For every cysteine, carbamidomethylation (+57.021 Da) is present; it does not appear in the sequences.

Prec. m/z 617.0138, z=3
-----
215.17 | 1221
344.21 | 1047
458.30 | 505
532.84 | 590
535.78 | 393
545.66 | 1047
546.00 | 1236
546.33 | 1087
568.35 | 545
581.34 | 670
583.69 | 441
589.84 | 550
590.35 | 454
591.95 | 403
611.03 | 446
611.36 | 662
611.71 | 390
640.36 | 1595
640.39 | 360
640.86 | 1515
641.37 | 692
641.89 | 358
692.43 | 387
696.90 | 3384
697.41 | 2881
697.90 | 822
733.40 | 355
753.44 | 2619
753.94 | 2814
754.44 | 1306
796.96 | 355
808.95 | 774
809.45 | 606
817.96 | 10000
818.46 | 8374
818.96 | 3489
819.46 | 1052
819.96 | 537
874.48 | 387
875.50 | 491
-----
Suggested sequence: TIEIITDRQSGKKRGF
Confidence: very strong
Alternatives: none found
Mass error: -1.2 ppm | Explained intensity: 40% | Source protein: Heterogeneous nuclear ribonucleoproteins A2/B1 (HNRNPA2B1, P22626) | Protein positions: 140-155 | Taxon: Homo sapiens
Annotated peaks:
-----
215.17 | 1221 <b2>
344.21 | 1047 <b3>
458.30 | 505 <?>
532.84 | 590 <?>
535.78 | 393 <b9(2+)>
545.66 | 1047 <?>
546.00 | 1236 <y14(3+)>
546.33 | 1087 <?>
568.35 | 545 <?>
581.34 | 670 <?>
583.69 | 441 <?>
589.84 | 550 <y10(2+)>
590.35 | 454 <?>
591.95 | 403 <?>
611.03 | 446 <?>
611.36 | 662 <?>
611.71 | 390 <?>
640.36 | 1595 <y11(2+)>
640.39 | 360 <?>
640.86 | 1515 <?>
641.37 | 692 <?>
641.89 | 358 <?>
692.43 | 387 <y6>
696.90 | 3384 <y12(2+)>
697.41 | 2881 <?>
697.90 | 822 <?>
733.40 | 355 <?>
753.44 | 2619 <y13(2+)>
753.94 | 2814 <?>
754.44 | 1306 <?>
796.96 | 355 <?>
808.95 | 774 <?>
809.45 | 606 <?>
817.96 | 10000 <y14(2+)>
818.46 | 8374 <?>
818.96 | 3489 <?>
819.46 | 1052 <?>
819.96 | 537 <?>
874.48 | 387 <y15(2+)>
875.50 | 491 <?>
-----

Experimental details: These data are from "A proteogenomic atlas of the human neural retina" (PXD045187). Sample: Homo sapiens. Conditions of this sample: material: neural retina; clinical group: healthy (no visual impairment). The peptides result from digestion with chymotrypsin. Note that the instrument was timsTOF Pro 2. The fragment scans are low resolution (about ±0.5 m/z).